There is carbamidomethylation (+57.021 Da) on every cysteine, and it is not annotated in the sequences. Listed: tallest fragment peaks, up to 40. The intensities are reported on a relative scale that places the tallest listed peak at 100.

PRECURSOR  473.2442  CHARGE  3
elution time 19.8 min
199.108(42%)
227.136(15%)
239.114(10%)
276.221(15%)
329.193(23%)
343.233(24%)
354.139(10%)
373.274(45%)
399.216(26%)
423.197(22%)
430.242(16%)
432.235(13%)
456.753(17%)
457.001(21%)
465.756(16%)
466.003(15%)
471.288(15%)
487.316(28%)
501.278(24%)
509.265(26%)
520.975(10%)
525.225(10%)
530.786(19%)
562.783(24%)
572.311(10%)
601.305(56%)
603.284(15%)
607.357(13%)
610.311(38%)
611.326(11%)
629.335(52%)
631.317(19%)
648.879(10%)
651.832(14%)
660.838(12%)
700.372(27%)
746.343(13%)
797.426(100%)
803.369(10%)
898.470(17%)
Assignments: y3 +PGR 329.193, y4 +T 430.242, y5 +A 501.278, y6 +A 572.311, y7 +G 629.335, y8 +A 700.372, y9 +P 797.426, y9^2 399.216, y10 +T 898.470, y13^2 +PSH 610.311, y14^2 +T 660.838, b2 +PT 199.108, y7-H2O 611.326, y11-H2O^2 509.265, y13-H2O^2 601.305, y14-H2O^2 651.832, b6-H2O 603.284, internal HT 239.114, internal TPSH 423.197
Best match: PTPSHTPAGAATPGR (confidence 99%)
Error: -0.1 ppm
Explained intensity: 60%
Backbone bonds with an ion: 10 of 14
Protein: Splicing factor 3B subunit 1 (SF3B1, O75533)
Measured neutral mass: 1416.711 Da
Residues whose order the peaks leave open: P3-H5, P13-R15

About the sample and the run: The material is from Homo sapiens. Sample conditions: strain: BT-474; material: cultured breast cancer cells; extract: full proteome, hydrophilic strong anion exchange fractionation; fraction: 5. The fragmentation method was HCD.